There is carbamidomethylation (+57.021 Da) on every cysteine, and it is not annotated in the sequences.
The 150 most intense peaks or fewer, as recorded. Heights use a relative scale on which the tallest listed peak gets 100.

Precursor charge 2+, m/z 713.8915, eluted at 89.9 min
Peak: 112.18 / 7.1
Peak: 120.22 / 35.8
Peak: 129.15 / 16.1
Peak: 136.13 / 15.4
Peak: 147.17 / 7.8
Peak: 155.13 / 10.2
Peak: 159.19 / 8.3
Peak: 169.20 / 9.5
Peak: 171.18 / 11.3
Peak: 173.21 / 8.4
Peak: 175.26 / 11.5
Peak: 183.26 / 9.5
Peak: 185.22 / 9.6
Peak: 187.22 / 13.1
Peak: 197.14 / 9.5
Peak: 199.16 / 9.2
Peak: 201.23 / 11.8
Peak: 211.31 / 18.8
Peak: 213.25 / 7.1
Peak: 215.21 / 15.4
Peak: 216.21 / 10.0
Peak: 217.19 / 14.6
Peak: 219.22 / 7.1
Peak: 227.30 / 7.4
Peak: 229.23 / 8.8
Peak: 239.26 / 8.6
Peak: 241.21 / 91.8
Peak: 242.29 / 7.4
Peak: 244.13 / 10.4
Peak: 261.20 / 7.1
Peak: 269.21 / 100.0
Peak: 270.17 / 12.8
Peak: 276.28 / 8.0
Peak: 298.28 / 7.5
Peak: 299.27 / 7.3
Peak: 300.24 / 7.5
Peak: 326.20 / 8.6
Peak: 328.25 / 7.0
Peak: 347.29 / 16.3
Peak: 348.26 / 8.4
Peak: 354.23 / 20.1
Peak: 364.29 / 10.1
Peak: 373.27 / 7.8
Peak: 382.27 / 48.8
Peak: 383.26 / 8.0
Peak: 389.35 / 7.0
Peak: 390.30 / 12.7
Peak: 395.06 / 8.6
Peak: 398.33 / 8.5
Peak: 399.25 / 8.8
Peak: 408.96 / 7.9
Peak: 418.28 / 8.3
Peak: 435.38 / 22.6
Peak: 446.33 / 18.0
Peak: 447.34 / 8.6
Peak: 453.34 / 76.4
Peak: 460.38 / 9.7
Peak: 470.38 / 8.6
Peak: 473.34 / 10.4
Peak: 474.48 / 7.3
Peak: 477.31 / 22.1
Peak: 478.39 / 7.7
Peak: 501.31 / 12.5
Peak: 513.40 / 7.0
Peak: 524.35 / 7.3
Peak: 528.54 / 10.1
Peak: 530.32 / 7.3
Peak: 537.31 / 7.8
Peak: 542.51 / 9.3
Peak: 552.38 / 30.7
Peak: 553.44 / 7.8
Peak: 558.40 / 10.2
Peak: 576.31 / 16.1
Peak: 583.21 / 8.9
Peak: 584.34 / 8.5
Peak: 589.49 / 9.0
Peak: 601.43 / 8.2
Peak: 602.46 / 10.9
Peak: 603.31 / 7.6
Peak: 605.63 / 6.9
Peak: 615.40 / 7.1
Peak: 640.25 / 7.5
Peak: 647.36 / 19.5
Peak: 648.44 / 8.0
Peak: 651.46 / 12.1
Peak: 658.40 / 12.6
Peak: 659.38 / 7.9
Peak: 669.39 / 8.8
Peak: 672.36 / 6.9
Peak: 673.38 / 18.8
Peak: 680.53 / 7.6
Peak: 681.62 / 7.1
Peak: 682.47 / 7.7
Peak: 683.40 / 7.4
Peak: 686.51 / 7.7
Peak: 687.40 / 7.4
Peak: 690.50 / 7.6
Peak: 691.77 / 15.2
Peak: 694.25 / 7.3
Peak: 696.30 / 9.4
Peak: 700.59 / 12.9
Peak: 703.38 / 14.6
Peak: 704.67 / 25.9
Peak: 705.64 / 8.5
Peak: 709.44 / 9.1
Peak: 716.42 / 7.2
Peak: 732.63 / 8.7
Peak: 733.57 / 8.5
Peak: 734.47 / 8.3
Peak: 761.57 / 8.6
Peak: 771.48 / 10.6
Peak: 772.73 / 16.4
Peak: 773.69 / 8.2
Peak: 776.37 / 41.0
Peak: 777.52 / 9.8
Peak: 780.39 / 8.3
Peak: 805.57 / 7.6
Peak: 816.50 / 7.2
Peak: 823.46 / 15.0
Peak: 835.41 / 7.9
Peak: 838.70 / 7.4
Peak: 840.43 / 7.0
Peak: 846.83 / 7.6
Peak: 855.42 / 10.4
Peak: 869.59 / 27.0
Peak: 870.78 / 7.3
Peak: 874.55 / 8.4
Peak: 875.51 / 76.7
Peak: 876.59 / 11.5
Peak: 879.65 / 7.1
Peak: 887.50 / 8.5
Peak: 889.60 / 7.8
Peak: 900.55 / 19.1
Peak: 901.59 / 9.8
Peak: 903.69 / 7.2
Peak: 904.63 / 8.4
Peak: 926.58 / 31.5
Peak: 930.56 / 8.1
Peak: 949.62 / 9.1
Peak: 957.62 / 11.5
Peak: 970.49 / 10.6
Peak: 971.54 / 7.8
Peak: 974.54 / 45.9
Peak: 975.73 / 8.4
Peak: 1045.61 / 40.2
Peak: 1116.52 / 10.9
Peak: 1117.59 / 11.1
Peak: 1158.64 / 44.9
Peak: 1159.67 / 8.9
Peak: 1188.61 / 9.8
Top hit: [Delta:H(2)C(2)]-EILAVVEAVSNEK [0.90]
Bond coverage: 11 of 12; Neutral mass: 1425.768 Da; Residues whose order the peaks leave open: E1-I2
Labelled peaks:
y1-H2O: 129.15
y1: 147.17
a2: 241.21
b2: 269.21
y2: 276.28
a3: 354.23
b3-H2O: 364.29
y3-NH3: 373.27
b3: 382.27
b3 isotope: 383.26
y3: 390.30
b4-H2O: 435.38
b4: 453.34
y4: 477.31
y4 isotope: 478.39
a5: 524.35
b5: 552.38
b5 isotope: 553.44
y5: 576.31
y6: 647.36
y6 isotope: 648.44
b6: 651.46
y7: 776.37
y7 isotope: 777.52
b7: 780.39
y8: 875.51
y8 isotope: 876.59
y9: 974.54
y9 isotope: 975.73
y10: 1045.61
y11: 1158.64
y11 isotope: 1159.67

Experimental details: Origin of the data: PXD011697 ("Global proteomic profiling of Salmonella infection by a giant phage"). Conditions of this sample: organism: Salmonella enterica serovar Typhimurium; material: cells; medium: M9CA medium with glucose. Proteins were subjected to digestion with trypsin. The peptides were measured on Orbitrap Fusion Lumos. Fragment m/z values are accurate only to about 0.5.